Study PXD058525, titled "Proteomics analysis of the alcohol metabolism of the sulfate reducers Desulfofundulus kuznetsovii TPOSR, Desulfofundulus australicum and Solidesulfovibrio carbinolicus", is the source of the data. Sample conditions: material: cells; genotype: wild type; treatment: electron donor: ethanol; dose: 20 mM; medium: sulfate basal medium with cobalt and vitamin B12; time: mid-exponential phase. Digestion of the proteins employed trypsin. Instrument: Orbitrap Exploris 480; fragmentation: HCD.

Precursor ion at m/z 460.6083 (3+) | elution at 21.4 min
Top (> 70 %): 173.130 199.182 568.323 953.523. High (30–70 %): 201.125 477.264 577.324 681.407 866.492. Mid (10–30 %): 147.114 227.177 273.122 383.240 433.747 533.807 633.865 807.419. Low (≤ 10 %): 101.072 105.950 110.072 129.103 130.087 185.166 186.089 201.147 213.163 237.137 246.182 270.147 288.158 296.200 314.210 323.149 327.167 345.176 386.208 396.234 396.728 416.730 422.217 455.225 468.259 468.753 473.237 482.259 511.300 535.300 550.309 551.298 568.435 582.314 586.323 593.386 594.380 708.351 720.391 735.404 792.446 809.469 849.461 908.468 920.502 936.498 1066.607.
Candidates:
* ILSLSGQIGQHVK (99%)
PTMs: none
Chemical formula: C61H106N18O18
Theoretical neutral mass: 1378.7932 Da
Mass error: +7.1 ppm
Explained intensity: 87%
From protein: HlyD family secretion protein (C3Y92_01720, A0A4P6HHR7)
Order not fixed by the main ion series: none
Fragment matches:
m/z 199.182: a2
m/z 173.130: int LS-CO
m/z 568.323: y5
m/z 953.523: y9
m/z 681.407: y6
m/z 201.125: int LS
m/z 866.492: y8
m/z 477.264: y9²⁺
m/z 577.324: y11²⁺
m/z 227.177: b2
m/z 383.240: y3
m/z 147.114: y1
m/z 273.122: int SGQ
m/z 533.807: y10²⁺
m/z 633.865: y12²⁺
m/z 433.747: y8²⁺
m/z 936.498: y9-NH3
m/z 288.158: int SLS
m/z 296.200: b3-H2O
m/z 246.182: y2
m/z 129.103: y1-H2O
m/z 422.217: int GQHV
m/z 809.469: y7
m/z 101.072: imm. Q
m/z 130.087: y1-NH3
m/z 468.753: y9-NH3²⁺
m/z 323.149: int GQH
m/z 792.446: y7-NH3
m/z 396.728: y7-NH3²⁺
m/z 849.461: y8-NH3
m/z 110.072: imm. H
m/z 314.210: b3
m/z 237.137: int HV
m/z 186.089: int GQ
m/z 386.208: int LSGQ
m/z 1066.607: y10
m/z 270.147: int SLS-H2O
m/z 468.259: y9-H2O²⁺
m/z 551.298: y5-NH3
m/z 511.300: y4
m/z 345.176: int SLSG